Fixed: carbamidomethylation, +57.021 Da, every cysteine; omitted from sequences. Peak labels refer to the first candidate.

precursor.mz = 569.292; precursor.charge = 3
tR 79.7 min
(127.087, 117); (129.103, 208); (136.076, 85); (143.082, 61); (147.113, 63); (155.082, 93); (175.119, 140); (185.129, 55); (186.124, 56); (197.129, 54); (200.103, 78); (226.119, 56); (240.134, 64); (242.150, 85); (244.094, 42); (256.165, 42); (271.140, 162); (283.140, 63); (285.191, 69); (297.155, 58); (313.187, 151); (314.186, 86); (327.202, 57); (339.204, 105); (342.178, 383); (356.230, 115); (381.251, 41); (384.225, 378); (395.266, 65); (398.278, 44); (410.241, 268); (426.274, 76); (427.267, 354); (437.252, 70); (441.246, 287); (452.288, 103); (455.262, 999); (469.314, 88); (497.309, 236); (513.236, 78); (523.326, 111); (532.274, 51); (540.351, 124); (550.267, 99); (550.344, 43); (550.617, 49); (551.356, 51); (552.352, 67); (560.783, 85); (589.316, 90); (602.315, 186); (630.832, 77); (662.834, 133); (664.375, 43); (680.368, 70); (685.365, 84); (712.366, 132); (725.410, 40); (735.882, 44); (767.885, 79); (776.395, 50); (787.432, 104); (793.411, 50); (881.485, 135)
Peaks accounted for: y_1 +K = 147.113; y_6 = 602.315; y_8 +GK = 787.432; y_12²⁺ = 589.316; y_13²⁺ +M[Oxidation] = 662.834; y_14²⁺ +V = 712.366; y_15²⁺ +Q = 776.395; b_2 +GP = 155.082; b_3 +Q = 283.140; y_1-H2O = 129.103; y_13-CH4SO²⁺ = 630.832; y_14-CH4SO²⁺ = 680.368; y_15-NH3²⁺ = 767.885; a_2 = 127.087; imm(Y) = 136.076
Best hit: GPQVM[Oxidation]GGYLGKPEASAK [90%]
Elemental formula: C74H120N20O24S
Calculated mass: 1704.8505 Da
Matched intensity: 20%
Bond coverage: 7 of 16
Neutral mass: 1704.854 Da
Order not fixed by the main ion series: G1-P2, G6-L9, G10-K11, P12-A16

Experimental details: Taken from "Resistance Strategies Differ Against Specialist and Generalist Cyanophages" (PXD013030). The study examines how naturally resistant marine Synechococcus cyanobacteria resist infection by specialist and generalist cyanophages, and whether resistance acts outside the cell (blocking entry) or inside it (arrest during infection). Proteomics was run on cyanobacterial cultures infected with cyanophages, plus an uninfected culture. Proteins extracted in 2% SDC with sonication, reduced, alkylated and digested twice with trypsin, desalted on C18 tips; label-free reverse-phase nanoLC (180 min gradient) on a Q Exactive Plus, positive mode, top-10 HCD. Conditions of this sample: organism: Synechococcus; treatment: cyanophage infection. Proteolysis: trypsin. Method used for fragmentation: HCD.